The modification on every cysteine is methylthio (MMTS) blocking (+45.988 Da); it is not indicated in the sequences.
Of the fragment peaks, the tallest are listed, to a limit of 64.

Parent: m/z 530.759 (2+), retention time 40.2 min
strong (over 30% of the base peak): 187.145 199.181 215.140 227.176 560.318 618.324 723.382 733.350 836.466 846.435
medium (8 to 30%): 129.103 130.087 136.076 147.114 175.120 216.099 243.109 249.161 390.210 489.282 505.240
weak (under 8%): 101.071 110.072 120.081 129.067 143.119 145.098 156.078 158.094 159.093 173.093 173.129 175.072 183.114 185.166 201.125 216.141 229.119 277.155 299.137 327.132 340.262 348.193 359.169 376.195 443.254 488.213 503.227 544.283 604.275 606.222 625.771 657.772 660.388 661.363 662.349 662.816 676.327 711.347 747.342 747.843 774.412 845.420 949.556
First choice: unidentified

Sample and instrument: The sample was prepared from Saccharomyces cerevisiae. Sample details: material: mitochondria; method: Orbitrap Exploris 480, DDA positive mode. The peptides result from digestion with trypsin.